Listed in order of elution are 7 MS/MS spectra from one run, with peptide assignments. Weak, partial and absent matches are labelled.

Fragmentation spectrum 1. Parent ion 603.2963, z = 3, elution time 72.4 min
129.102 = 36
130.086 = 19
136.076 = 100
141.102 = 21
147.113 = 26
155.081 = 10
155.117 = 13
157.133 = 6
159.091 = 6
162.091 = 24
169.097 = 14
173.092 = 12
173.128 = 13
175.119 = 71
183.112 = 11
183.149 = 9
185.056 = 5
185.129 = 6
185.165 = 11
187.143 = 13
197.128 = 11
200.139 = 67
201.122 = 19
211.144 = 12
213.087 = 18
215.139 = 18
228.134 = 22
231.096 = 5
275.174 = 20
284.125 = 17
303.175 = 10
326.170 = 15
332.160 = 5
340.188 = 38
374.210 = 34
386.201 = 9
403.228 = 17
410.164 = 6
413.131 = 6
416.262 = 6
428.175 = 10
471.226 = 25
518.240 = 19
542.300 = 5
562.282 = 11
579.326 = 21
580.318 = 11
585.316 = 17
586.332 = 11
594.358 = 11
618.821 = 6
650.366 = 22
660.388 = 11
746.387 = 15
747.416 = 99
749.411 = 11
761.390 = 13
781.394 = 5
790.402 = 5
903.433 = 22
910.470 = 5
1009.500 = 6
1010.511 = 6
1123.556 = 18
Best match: [Delta:H(2)C(2)]-LAEMPADSGYPAYLGAR
Estimated confidence: 0.90
Modifications: an acetaldehyde adduct on the N-terminus
Fragment annotation:
129.102 = 36 "?"
130.086 = 19 "?"
136.076 = 100 "Imm-Y"
141.102 = 21 "?"
147.113 = 26 "?"
155.081 = 10 "?"
155.117 = 13 "?"
157.133 = 6 "?"
159.091 = 6 "?"
162.091 = 24 "?"
169.097 = 14 "?"
173.092 = 12 "?"
173.128 = 13 "?"
175.119 = 71 "y1"
183.112 = 11 "?"
183.149 = 9 "a2"
185.056 = 5 "?"
185.129 = 6 "?"
185.165 = 11 "?"
187.143 = 13 "?"
197.128 = 11 "?"
200.139 = 67 "?"
201.122 = 19 "?"
211.144 = 12 "b2"
213.087 = 18 "?"
215.139 = 18 "?"
228.134 = 22 "?"
231.096 = 5 "?"
275.174 = 20 "?"
284.125 = 17 "internal PAD"
303.175 = 10 "y3"
326.170 = 15 "?"
332.160 = 5 "internal YPA"
340.188 = 38 "b3"
374.210 = 34 "y7^2+"
386.201 = 9 "?"
403.228 = 17 "?"
410.164 = 6 "?"
413.131 = 6 "?"
416.262 = 6 "y4"
428.175 = 10 "internal PADSG"
471.226 = 25 "b4"
518.240 = 19 "?"
542.300 = 5 "?"
562.282 = 11 "?"
579.326 = 21 "y5"
580.318 = 11 "?"
585.316 = 17 "?"
586.332 = 11 "?"
594.358 = 11 "?"
618.821 = 6 "?"
650.366 = 22 "y6"
660.388 = 11 "?"
746.387 = 15 "?"
747.416 = 99 "y7"
749.411 = 11 "?"
761.390 = 13 "?"
781.394 = 5 "?"
790.402 = 5 "?"
903.433 = 22 "?"
910.470 = 5 "y8"
1009.500 = 6 "?"
1010.511 = 6 "?"
1123.556 = 18 "?"

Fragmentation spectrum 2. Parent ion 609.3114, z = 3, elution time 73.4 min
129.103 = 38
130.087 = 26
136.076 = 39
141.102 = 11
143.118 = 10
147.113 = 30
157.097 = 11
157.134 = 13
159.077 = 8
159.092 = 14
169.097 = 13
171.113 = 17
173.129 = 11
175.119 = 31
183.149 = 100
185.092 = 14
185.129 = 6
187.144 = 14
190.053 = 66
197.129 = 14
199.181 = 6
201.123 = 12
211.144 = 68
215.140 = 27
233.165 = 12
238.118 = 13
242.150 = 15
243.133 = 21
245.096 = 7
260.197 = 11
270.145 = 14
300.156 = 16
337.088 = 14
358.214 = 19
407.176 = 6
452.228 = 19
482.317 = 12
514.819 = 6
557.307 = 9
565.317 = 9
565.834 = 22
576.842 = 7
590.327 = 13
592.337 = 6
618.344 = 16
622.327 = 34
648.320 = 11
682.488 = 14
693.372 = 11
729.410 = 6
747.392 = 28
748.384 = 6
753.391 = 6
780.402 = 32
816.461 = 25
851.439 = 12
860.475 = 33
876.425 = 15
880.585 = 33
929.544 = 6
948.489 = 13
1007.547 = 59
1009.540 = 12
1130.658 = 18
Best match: LQC[Carbamidomethyl]VFLDPASAGIGYGR selected as M+2
Estimated confidence: 0.99
Modifications: carbamidomethylation on C3
Fragment annotation:
129.103 = 38 "?"
130.087 = 26 "?"
136.076 = 39 "Imm-Y"
141.102 = 11 "?"
143.118 = 10 "?"
147.113 = 30 "?"
157.097 = 11 "?"
157.134 = 13 "?"
159.077 = 8 "?"
159.092 = 14 "?"
169.097 = 13 "?"
171.113 = 17 "?"
173.129 = 11 "?"
175.119 = 31 "y1"
183.149 = 100 "?"
185.092 = 14 "?"
185.129 = 6 "?"
187.144 = 14 "?"
190.053 = 66 "?"
197.129 = 14 "?"
199.181 = 6 "?"
201.123 = 12 "?"
211.144 = 68 "?"
215.140 = 27 "?"
233.165 = 12 "?"
238.118 = 13 "?"
242.150 = 15 "b2"
243.133 = 21 "?"
245.096 = 7 "?"
260.197 = 11 "?"
270.145 = 14 "?"
300.156 = 16 "?"
337.088 = 14 "?"
358.214 = 19 "?"
407.176 = 6 "?"
452.228 = 19 "y4"
482.317 = 12 "?"
514.819 = 6 "?"
557.307 = 9 "?"
565.317 = 9 "y5"
565.834 = 22 "?"
576.842 = 7 "?"
590.327 = 13 "?"
592.337 = 6 "?"
618.344 = 16 "?"
622.327 = 34 "y6"
648.320 = 11 "b5"
682.488 = 14 "?"
693.372 = 11 "y7"
729.410 = 6 "?"
747.392 = 28 "?"
748.384 = 6 "?"
753.391 = 6 "?"
780.402 = 32 "y8"
816.461 = 25 "?"
851.439 = 12 "y9"
860.475 = 33 "?"
876.425 = 15 "b7"
880.585 = 33 "?"
929.544 = 6 "?"
948.489 = 13 "y10"
1007.547 = 59 "?"
1009.540 = 12 "?"
1130.658 = 18 "?"

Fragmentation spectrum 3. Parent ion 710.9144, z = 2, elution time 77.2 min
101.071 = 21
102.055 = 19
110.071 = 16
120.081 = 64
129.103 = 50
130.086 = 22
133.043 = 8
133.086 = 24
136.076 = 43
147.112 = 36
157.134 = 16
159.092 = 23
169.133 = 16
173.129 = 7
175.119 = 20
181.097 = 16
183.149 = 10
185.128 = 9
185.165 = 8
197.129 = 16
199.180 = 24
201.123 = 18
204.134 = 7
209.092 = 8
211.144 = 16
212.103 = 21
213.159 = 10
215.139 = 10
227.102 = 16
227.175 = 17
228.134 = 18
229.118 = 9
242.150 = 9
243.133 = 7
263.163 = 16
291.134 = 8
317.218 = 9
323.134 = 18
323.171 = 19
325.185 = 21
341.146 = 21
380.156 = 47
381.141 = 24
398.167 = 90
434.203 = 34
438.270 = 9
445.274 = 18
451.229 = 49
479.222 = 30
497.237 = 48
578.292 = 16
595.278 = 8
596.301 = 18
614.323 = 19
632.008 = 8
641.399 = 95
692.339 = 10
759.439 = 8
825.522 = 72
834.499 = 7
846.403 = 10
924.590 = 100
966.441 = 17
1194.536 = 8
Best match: [Formyl]-TPNGVVLAPVQLGK
Estimated confidence: 0.70
Could also be: T[Formyl]PNGVVLAPVQLGK (prob. 0.10); none of these (prob. 0.20)
The fragments leave the site open.
Fragment annotation (first sequence):
101.071 = 21 "Imm-Q"
102.055 = 19 "a1"
110.071 = 16 "?"
120.081 = 64 "?"
129.103 = 50 "y1-18"
130.086 = 22 "y1-17"
133.043 = 8 "?"
133.086 = 24 "?"
136.076 = 43 "?"
147.112 = 36 "y1"
157.134 = 16 "internal LA-28"
159.092 = 23 "?"
169.133 = 16 "internal PV-28"
173.129 = 7 "?"
175.119 = 20 "?"
181.097 = 16 "?"
183.149 = 10 "?"
185.128 = 9 "internal LA"
185.165 = 8 "internal VL-28"
197.129 = 16 "internal PV"
199.180 = 24 "?"
201.123 = 18 "?"
204.134 = 7 "y2"
209.092 = 8 "b2-18"
211.144 = 16 "?"
212.103 = 21 "internal PN"
213.159 = 10 "internal VL"
215.139 = 10 "?"
227.102 = 16 "b2"
227.175 = 17 "?"
228.134 = 18 "internal VQ"
229.118 = 9 "?"
242.150 = 9 "internal QL"
243.133 = 7 "?"
263.163 = 16 "?"
291.134 = 8 "?"
317.218 = 9 "y3"
323.134 = 18 "b3-18"
323.171 = 19 "?"
325.185 = 21 "internal PVQ"
341.146 = 21 "b3"
380.156 = 47 "b4-18"
381.141 = 24 "b4-17"
398.167 = 90 "b4"
434.203 = 34 "?"
438.270 = 9 "internal PVQL"
445.274 = 18 "y4"
451.229 = 49 "?"
479.222 = 30 "b5-18"
497.237 = 48 "b5"
578.292 = 16 "b6-18"
595.278 = 8 "?"
596.301 = 18 "b6"
614.323 = 19 "?"
632.008 = 8 "?"
641.399 = 95 "y6"
692.339 = 10 "?"
759.439 = 8 "?"
825.522 = 72 "y8"
834.499 = 7 "?"
846.403 = 10 "?"
924.590 = 100 "y9"
966.441 = 17 "?"
1194.536 = 8 "?"

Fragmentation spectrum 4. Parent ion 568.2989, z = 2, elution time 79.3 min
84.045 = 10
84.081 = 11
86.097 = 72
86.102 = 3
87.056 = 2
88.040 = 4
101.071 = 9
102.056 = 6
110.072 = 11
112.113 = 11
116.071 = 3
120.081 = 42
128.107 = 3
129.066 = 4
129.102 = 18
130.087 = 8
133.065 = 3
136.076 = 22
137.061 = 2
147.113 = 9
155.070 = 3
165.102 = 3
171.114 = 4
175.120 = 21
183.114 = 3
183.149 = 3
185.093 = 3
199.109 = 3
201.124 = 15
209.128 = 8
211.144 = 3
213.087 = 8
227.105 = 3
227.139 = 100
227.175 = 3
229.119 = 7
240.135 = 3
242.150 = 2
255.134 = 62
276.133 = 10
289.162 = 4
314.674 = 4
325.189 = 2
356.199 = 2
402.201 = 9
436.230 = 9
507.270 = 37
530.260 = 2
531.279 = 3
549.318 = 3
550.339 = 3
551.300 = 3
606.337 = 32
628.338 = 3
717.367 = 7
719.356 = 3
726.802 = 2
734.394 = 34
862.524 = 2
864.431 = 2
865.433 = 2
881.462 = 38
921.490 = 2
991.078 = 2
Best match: [Delta:H(2)C(2)]-DLFQVAFNR
Estimated confidence: 0.80
Could also be: none of these (prob. 0.20)
Fragment annotation:
84.045 = 10 "Imm-Q-17"
84.081 = 11 "?"
86.097 = 72 "Imm-L/I"
86.102 = 3 "?"
87.056 = 2 "Imm-N"
88.040 = 4 "Imm-D"
101.071 = 9 "Imm-Q"
102.056 = 6 "?"
110.072 = 11 "?"
112.113 = 11 "?"
116.071 = 3 "?"
120.081 = 42 "Imm-F"
128.107 = 3 "?"
129.066 = 4 "?"
129.102 = 18 "?"
130.087 = 8 "?"
133.065 = 3 "?"
136.076 = 22 "?"
137.061 = 2 "?"
147.113 = 9 "?"
155.070 = 3 "?"
165.102 = 3 "?"
171.114 = 4 "internal VA"
175.120 = 21 "y1"
183.114 = 3 "?"
183.149 = 3 "?"
185.093 = 3 "?"
199.109 = 3 "?"
201.124 = 15 "?"
209.128 = 8 "?"
211.144 = 3 "?"
213.087 = 8 "?"
227.105 = 3 "?"
227.139 = 100 "a2"
227.175 = 3 "?"
229.119 = 7 "?"
240.135 = 3 "?"
242.150 = 2 "?"
255.134 = 62 "b2"
276.133 = 10 "internal FQ"
289.162 = 4 "y2"
314.674 = 4 "?"
325.189 = 2 "?"
356.199 = 2 "?"
402.201 = 9 "b3"
436.230 = 9 "y3"
507.270 = 37 "y4"
530.260 = 2 "b4"
531.279 = 3 "?"
549.318 = 3 "?"
550.339 = 3 "?"
551.300 = 3 "?"
606.337 = 32 "y5"
628.338 = 3 "?"
717.367 = 7 "y6-17"
719.356 = 3 "?"
726.802 = 2 "?"
734.394 = 34 "y6"
862.524 = 2 "?"
864.431 = 2 "y7-17"
865.433 = 2 "y7-17 M+1"
881.462 = 38 "y7"
921.490 = 2 "?"
991.078 = 2 "?"

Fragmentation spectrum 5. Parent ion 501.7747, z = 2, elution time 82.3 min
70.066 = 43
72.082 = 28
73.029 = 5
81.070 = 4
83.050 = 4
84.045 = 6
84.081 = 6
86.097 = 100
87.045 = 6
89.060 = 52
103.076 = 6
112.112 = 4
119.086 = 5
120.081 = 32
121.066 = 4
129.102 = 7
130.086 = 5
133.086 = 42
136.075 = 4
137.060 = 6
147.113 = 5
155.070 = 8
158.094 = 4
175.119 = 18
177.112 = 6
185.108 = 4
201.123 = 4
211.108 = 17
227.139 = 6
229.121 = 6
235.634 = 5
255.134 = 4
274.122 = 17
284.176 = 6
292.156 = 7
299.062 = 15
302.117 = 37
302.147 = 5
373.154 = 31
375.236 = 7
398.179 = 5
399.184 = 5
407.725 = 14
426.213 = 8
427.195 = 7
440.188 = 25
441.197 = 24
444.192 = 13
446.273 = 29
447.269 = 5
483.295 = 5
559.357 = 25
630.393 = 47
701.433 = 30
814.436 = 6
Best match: [Formyl]-C[Carbamidomethyl]LAALASLR
Estimated confidence: 0.85
Could also be: none of these (prob. 0.15)
Modifications: formylation on the N-terminus and carbamidomethylation on C1
Fragment annotation:
70.066 = 43 "?"
72.082 = 28 "?"
73.029 = 5 "?"
81.070 = 4 "?"
83.050 = 4 "?"
84.045 = 6 "?"
84.081 = 6 "?"
86.097 = 100 "Imm-L/I"
87.045 = 6 "?"
89.060 = 52 "?"
103.076 = 6 "?"
112.112 = 4 "?"
119.086 = 5 "?"
120.081 = 32 "?"
121.066 = 4 "?"
129.102 = 7 "?"
130.086 = 5 "?"
133.086 = 42 "?"
136.075 = 4 "?"
137.060 = 6 "?"
147.113 = 5 "?"
155.070 = 8 "?"
158.094 = 4 "y1-17"
175.119 = 18 "y1"
177.112 = 6 "?"
185.108 = 4 "?"
201.123 = 4 "internal SL"
211.108 = 17 "?"
227.139 = 6 "?"
229.121 = 6 "?"
235.634 = 5 "?"
255.134 = 4 "?"
274.122 = 17 "a2"
284.176 = 6 "?"
292.156 = 7 "?"
299.062 = 15 "?"
302.117 = 37 "b2"
302.147 = 5 "?"
373.154 = 31 "b3"
375.236 = 7 "y3"
398.179 = 5 "?"
399.184 = 5 "?"
407.725 = 14 "?"
426.213 = 8 "?"
427.195 = 7 "?"
440.188 = 25 "?"
441.197 = 24 "?"
444.192 = 13 "b4"
446.273 = 29 "y4"
447.269 = 5 "?"
483.295 = 5 "?"
559.357 = 25 "y5"
630.393 = 47 "y6"
701.433 = 30 "y7"
814.436 = 6 "?"

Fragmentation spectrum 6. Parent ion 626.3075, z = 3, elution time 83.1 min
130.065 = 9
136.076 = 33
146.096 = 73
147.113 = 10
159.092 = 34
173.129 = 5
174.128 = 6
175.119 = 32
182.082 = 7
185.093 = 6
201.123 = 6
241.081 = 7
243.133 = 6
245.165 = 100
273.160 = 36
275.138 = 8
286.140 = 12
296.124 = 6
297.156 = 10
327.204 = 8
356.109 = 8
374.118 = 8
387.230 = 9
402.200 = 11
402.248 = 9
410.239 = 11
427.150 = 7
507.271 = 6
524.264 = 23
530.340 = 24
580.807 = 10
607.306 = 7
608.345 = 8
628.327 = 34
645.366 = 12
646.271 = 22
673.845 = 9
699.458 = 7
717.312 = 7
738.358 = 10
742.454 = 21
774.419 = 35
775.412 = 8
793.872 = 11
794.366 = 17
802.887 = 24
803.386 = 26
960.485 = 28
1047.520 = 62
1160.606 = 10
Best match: [Delta:H(2)C(2)]-VFEEDALSWEDKLNR
Estimated confidence: 0.85
Could also be: none of these (prob. 0.15)
Modifications: an acetaldehyde adduct on the N-terminus
Fragment annotation:
130.065 = 9 "?"
136.076 = 33 "?"
146.096 = 73 "?"
147.113 = 10 "?"
159.092 = 34 "Imm-W"
173.129 = 5 "internal LS-28"
174.128 = 6 "?"
175.119 = 32 "y1"
182.082 = 7 "?"
185.093 = 6 "?"
201.123 = 6 "internal LS"
241.081 = 7 "?"
243.133 = 6 "?"
245.165 = 100 "a2"
273.160 = 36 "b2"
275.138 = 8 "?"
286.140 = 12 "?"
296.124 = 6 "?"
297.156 = 10 "?"
327.204 = 8 "?"
356.109 = 8 "internal EED-18"
374.118 = 8 "internal EED"
387.230 = 9 "?"
402.200 = 11 "b3"
402.248 = 9 "y3"
410.239 = 11 "?"
427.150 = 7 "?"
507.271 = 6 "?"
524.264 = 23 "y8^2+"
530.340 = 24 "y4"
580.807 = 10 "y9^2+"
607.306 = 7 "?"
608.345 = 8 "?"
628.327 = 34 "?"
645.366 = 12 "y5"
646.271 = 22 "b5"
673.845 = 9 "y11^2+"
699.458 = 7 "?"
717.312 = 7 "b6"
738.358 = 10 "y12^2+"
742.454 = 21 "?"
774.419 = 35 "y6"
775.412 = 8 "?"
793.872 = 11 "y13-18^2+"
794.366 = 17 "y13-17^2+"
802.887 = 24 "y13^2+"
803.386 = 26 "y13^2+ M+1"
960.485 = 28 "y7"
1047.520 = 62 "y8"
1160.606 = 10 "y9"

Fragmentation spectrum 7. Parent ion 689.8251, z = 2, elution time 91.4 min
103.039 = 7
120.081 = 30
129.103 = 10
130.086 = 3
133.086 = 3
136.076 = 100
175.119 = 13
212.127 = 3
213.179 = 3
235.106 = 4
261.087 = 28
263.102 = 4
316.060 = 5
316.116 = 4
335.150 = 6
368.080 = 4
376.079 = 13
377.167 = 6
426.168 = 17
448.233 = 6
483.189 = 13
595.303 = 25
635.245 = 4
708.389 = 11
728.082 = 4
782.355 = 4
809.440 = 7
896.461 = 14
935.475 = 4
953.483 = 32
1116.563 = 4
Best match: [Formyl]-SFYGSTLFLC[Carbamidomethyl]R
Estimated confidence: 0.80
Could also be: S[Formyl]FYGSTLFLC[Carbamidomethyl]R (prob. 0.10)
The fragments leave the site open.
Fragment annotation (first sequence):
103.039 = 7 "?"
120.081 = 30 "Imm-F"
129.103 = 10 "?"
130.086 = 3 "?"
133.086 = 3 "?"
136.076 = 100 "Imm-Y"
175.119 = 13 "y1"
212.127 = 3 "?"
213.179 = 3 "?"
235.106 = 4 "a2"
261.087 = 28 "?"
263.102 = 4 "b2"
316.060 = 5 "?"
316.116 = 4 "?"
335.150 = 6 "y2"
368.080 = 4 "?"
376.079 = 13 "?"
377.167 = 6 "?"
426.168 = 17 "b3"
448.233 = 6 "y3"
483.189 = 13 "b4"
595.303 = 25 "y4"
635.245 = 4 "?"
708.389 = 11 "y5"
728.082 = 4 "?"
782.355 = 4 "?"
809.440 = 7 "y6"
896.461 = 14 "y7"
935.475 = 4 "y8-18"
953.483 = 32 "y8"
1116.563 = 4 "y9"

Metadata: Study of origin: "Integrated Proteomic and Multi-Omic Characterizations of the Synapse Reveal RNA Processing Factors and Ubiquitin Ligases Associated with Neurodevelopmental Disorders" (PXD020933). Organisms in this study: Homo sapiens and Mus musculus. The study maps the composition of the excitatory synapse by proteomics of postsynaptic density (PSD) preparations from human iPSC-derived induced neurons and third-trimester fetal human cortex. It also maps the interactors of the neurodevelopmental disorder proteins CUL3 and DDX3X by immunoprecipitation from adult mouse cortex, with IgG as control. Proteolysis was carried out with trypsin. Fragmentation was carried out by HCD, with Q Exactive as the instrument.